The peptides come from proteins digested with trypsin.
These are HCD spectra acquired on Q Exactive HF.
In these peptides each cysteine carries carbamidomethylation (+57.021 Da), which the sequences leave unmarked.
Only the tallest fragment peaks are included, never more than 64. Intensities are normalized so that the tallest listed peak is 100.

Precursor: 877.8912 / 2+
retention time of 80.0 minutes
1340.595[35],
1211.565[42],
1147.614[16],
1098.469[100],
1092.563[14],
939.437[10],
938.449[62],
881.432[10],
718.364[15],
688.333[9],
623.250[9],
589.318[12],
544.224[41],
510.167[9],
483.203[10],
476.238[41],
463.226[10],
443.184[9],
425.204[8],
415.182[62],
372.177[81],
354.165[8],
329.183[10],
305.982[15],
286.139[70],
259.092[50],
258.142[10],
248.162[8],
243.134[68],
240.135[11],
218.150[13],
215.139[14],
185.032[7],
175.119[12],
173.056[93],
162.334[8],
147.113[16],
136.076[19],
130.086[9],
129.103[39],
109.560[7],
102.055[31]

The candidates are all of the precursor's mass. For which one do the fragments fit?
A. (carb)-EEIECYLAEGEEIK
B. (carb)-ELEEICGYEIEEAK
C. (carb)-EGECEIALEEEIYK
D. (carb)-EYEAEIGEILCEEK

B fits best.

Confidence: 90%
Peak annotations: 102.055 immonium E, 129.103 y1-H2O, 130.086 y1-NH3, 136.076 immonium Y, 147.113 y1, 173.056 b1, 215.139 int. LE-CO, 218.150 y2, 243.134 int. LE, 258.142 a2, 259.092 int. EE, 286.139 b2, 329.183 y3-H2O, 354.165 int. LEE-H2O, 372.177 int. LEE, 415.182 b3, 476.238 y4, 510.167 int. CGYE, 544.224 b4, 589.318 y5, 718.364 y6, 881.432 y7, 938.449 y8, 1098.469 y9, 1211.565 y10, 1340.595 y11